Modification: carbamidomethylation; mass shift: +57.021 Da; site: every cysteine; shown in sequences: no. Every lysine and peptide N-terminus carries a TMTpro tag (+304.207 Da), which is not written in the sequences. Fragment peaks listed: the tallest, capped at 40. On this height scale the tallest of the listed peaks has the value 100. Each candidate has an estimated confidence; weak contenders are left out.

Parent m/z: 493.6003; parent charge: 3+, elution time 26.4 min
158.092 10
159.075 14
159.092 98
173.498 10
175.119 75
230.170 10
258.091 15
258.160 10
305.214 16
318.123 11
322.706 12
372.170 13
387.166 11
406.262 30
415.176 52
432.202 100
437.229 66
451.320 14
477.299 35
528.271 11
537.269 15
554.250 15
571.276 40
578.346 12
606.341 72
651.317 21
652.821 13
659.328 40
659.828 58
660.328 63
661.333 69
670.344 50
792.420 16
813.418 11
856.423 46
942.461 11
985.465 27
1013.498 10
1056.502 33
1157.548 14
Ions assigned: y1+ +R = 175.119, y3+ +PC = 432.202, y6++ +WVR = 437.229, y8++ +AE = 537.269, b1+ +T = 406.262, b2+ +A = 477.299, b3+ +E = 606.341, b4+ +W = 792.420, y1-NH3+ = 158.092, y2-NH3+ = 318.123, y3-NH3+ = 415.176, y4-NH3+ = 571.276, y5-NH3+ = 670.344, y6-NH3+ = 856.423, y7-NH3+ = 985.465, y8-NH3+ = 1056.502, a3+ = 578.346, PC internal = 258.091, AEW internal = 387.166, imm(W) = 159.092, tag ion = 305.214
Leading candidate: TAEWVRPCR
Estimated confidence: 99%
Other candidates: none
Modifications: only the fixed ones
Molecular formula: C58[13C]7H104N18[15N]2O17S
Intensity explained: 66%
Backbone bonds with an ion: 6 of 8
Source protein: E3 ubiquitin-protein ligase MARCHF5 (Marchf5, B0BNF6)
Observed mass: 1477.779 Da

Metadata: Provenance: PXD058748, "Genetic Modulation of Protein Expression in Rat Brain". This one is from Rattus norvegicus. Sample conditions: material: whole brain. Digested with trypsin. The instrument was Orbitrap Fusion, and the fragmentation method was HCD.